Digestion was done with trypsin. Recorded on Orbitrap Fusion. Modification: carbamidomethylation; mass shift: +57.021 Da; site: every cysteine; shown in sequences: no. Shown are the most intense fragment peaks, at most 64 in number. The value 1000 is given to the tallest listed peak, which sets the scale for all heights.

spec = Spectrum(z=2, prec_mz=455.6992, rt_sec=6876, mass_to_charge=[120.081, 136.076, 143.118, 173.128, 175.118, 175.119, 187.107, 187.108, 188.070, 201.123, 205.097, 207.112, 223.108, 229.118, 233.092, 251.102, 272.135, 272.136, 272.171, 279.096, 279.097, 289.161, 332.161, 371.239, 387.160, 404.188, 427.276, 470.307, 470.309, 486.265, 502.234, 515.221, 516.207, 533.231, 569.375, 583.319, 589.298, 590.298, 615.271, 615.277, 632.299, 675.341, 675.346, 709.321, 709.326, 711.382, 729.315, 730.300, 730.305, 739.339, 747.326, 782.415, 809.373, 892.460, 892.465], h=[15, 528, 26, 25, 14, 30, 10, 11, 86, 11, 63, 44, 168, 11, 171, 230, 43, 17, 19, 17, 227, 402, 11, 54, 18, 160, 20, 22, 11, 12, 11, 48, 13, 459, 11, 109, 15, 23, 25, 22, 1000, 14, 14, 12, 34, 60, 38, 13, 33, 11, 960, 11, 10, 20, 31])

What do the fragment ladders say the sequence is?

At charge 2+, a precursor m/z of 455.6992 gives a neutral mass of 909.384 Da.

The y ladder begins at 19.018 (water plus a proton) and is read from the C-terminus:
y1 175.119: +156.101 = R
y2 289.161: +114.042 = N
y3 404.188: +115.027 = D
y4 533.231: +129.043 = E
y5 632.299: +99.068 = V
y6 747.326: +115.027 = D
Interval from the last y ion to the full peptide (MH+): 163.07 = Y

The peptide YDVEDNR is the match, with a theoretical mass of 909.383 Da.

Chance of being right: 99%
What each peak is: 632.299 y5+, 747.326 y6+, 136.076 imm. Y, 533.231 y4+, 289.161 y2+, 251.102 a2+, 279.097 b2+, 404.188 y3+, 515.221 y4-H2O+, 729.315 y6-H2O+, 175.119 y1+, 615.271 y5-NH3+, 387.160 y3-NH3+, 272.136 y2-NH3+, 730.300 y6-NH3+, 516.207 y4-NH3+, 201.123 VE-CO internal, 229.118 VE internal